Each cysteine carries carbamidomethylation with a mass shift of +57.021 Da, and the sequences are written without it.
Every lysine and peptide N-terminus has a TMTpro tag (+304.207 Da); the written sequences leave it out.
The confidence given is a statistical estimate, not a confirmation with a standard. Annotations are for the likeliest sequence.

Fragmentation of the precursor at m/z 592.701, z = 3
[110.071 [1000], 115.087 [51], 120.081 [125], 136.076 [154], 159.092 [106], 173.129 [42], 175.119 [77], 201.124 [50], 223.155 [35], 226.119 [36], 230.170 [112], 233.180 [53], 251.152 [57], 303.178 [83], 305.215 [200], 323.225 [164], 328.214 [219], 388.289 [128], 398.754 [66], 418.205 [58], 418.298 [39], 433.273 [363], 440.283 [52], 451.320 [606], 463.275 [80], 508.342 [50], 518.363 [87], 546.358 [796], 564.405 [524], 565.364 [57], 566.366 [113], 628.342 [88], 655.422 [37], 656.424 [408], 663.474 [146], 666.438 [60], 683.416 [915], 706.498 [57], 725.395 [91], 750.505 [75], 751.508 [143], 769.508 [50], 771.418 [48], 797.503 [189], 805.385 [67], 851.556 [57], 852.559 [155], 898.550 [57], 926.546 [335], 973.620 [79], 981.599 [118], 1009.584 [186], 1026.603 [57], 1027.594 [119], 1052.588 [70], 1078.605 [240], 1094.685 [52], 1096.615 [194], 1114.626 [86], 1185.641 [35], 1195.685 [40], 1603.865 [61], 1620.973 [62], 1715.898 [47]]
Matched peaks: 110.071 [imm(H)] | 683.416 [b3] | 546.358 [b2] | 451.320 [y1] | 564.405 [y2] | 433.273 [b1] | 305.215 [whole tag] | 663.474 [y3] | 518.363 [a2] | 463.275 [b5^2] | 750.505 [y4] | 398.754 [b4^2] | 251.152 [int(LH)] | 851.556 [y5] | 655.422 [a3] | 223.155 [int(LH-28)]
Candidate: QLHLETSVLK
ID confidence: 99%
Mods: only the fixed ones
Calculated monoisotopic mass: 1775.0802 Da
Matched intensity: 50%
Backbone bonds with an ion: 9 of 9
Protein's organism: Rattus norvegicus
Measured neutral mass: 1775.081 Da

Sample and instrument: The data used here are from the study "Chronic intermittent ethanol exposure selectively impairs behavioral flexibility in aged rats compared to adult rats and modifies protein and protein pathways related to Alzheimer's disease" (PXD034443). This sample is of Rattus norvegicus origin. Sample conditions: material: hippocampus; time: young adult (8 weeks old at start); tmt mix: ethanol gavage and water gavage rats; fraction: 9. Protein digestion was performed with trypsin. Instrument = Q Exactive HF.